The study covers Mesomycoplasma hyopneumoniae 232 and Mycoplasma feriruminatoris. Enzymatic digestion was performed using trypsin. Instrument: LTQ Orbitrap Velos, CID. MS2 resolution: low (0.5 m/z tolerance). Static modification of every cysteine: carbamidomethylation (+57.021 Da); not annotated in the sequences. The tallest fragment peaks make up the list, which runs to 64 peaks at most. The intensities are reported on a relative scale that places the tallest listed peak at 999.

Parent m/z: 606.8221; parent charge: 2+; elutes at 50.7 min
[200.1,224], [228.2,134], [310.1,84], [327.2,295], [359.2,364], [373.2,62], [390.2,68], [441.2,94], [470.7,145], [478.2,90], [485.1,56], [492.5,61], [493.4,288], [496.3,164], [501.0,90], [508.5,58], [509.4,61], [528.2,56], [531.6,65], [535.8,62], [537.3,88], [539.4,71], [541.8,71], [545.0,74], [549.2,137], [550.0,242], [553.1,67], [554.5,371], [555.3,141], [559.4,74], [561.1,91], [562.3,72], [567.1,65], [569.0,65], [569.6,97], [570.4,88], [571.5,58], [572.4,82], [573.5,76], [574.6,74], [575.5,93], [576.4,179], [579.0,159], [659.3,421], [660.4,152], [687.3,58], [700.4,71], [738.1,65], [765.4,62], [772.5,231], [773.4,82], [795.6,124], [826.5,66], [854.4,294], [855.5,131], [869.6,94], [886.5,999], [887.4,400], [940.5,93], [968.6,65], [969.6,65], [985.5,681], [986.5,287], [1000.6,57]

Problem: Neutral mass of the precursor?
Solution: Taking the proton mass 1.00728 off the m/z and then multiplying by 2 gives 1211.630 Da.

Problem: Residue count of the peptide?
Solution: The peptide is 10 residues long.

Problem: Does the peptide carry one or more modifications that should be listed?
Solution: The answer is no.

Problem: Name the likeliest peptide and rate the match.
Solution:
1. NLVNIYHPDK, firm, 99%

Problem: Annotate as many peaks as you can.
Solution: 359.2 (y3) | 496.3 (y4) | 659.3 (y5) | 772.5 (y6) | 886.5 (y7) | 985.5 (y8) | 493.4 (y8(2+)) | 550.0 (y9(2+)) | 228.2 (b2) | 327.2 (b3) | 441.2 (b4) | 854.4 (b7) | 478.2 (y4-18) | 968.6 (y8-17) | 310.1 (b3-17) | 537.3 (b5-17) | 700.4 (b6-17) | 200.1 (a2) | 826.5 (a7) | 660.4 (y5 M+1) | 773.4 (y6 M+1) | 855.5 (b7 M+1) | 887.4 (y7 M+1) | 986.5 (y8 M+1)